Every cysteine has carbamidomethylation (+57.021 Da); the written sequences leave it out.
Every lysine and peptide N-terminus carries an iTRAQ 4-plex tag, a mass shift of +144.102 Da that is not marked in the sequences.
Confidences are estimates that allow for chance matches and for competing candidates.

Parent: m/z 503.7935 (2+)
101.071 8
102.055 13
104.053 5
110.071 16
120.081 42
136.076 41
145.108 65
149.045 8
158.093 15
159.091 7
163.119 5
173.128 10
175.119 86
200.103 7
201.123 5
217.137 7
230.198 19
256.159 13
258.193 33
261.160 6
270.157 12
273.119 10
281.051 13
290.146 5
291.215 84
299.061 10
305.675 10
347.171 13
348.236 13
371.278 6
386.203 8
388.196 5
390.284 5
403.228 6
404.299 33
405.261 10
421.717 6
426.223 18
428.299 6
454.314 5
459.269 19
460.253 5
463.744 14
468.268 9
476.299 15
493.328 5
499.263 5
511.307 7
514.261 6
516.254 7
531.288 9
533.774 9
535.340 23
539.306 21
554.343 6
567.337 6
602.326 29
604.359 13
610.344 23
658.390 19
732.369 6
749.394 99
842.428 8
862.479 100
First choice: IFAQLDR [0.99]
Modified residues: only the fixed ones; Chemical formula: C43[13C]3H75N12[15N]O12; Calculated mass: 1005.5729 Da; Cleavages seen: 6 of 6; Protein match: Lambda-crystallin homolog (Cryl1, Q99KP3); Location: 105-111; Order not shown by the fragments: none
Assignments:
* 749.394 = y6
* 175.119 = y1
* 145.108 = whole tag
* 120.081 = immonium F
* 258.193 = b1
* 602.326 = y5
* 230.198 = a1
* 158.093 = y1-NH3
* 476.299 = b3
* 604.359 = b4
* 347.171 = FAQ internal
* 273.119 = y2-NH3
* 405.261 = b2
* 531.288 = y4
* 386.203 = y3-NH3
* 101.071 = immonium Q
* 514.261 = y4-NH3
* 732.369 = y6-NH3
* 403.228 = y3
* 460.253 = FAQL internal
* 290.146 = y2

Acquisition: The sample analysed here came from Mus musculus. The sample: material: sperm; itraq mix: Cmtm4 knockout and wild type. Protease for the digest: trypsin. The mass spectrometer was Q Exactive.